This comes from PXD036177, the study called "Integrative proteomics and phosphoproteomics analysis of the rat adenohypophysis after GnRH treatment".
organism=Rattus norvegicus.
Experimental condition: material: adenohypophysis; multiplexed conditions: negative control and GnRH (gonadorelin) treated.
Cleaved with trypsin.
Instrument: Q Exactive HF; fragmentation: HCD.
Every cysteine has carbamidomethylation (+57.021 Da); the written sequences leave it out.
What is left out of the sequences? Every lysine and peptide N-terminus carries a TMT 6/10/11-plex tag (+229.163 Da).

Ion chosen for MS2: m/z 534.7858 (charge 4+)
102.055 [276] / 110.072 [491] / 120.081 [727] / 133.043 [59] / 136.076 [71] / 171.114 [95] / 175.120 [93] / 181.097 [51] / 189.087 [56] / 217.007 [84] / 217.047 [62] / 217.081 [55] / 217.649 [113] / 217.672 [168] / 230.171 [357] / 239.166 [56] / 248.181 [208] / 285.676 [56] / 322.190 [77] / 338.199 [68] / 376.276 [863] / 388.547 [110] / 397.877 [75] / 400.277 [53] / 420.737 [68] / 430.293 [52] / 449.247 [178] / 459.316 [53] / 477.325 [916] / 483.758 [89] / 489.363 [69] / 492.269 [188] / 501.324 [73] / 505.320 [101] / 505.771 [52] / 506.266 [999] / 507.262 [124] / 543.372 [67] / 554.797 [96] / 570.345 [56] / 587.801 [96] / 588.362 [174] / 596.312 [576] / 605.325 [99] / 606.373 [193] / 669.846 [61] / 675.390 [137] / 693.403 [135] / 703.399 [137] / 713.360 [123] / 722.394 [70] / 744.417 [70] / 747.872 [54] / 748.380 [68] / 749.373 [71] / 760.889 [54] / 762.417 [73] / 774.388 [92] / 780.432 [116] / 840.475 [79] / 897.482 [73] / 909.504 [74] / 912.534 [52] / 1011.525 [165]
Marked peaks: 376.28 [y1 +K], 477.33 [y2 +T], 239.17 [y2^2], 606.37 [y3 +E], 693.40 [y4 +S], 780.43 [y5 +S], 430.29 [b2 +IS], 543.37 [b3 +L], 703.40 [b4 +C], 840.48 [b5 +H], 420.74 [b5^2], 897.48 [b6 +G], 449.25 [b6^2], 1011.53 [b7 +N], 506.27 [b7^2], 554.80 [b8^2 +P], 605.33 [b9^2 +T], 459.32 [y2-H2O], 588.36 [y3-H2O], 675.39 [y4-H2O], 338.20 [y4-H2O^2], 762.42 [y5-H2O], 909.50 [y6-H2O], 505.77 [y7-H2O^2], 596.31 [b9-H2O^2], 669.85 [b10-H2O^2], 713.36 [b11-H2O^2], 189.09 [int. SE-CO], 217.08 [int. SE], 102.06 [Imm-E], 110.07 [Imm-H], 120.08 [Imm-F], 133.04 [Imm-C(cam)], 230.17 [intact tag]
Possible peptides: {"ISLCHGNPTFSSETK": "99%"}
Modified residues: only the fixed ones
Theoretical neutral mass: 2135.1087 Da
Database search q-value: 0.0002
Measured neutral mass: 2135.114 Da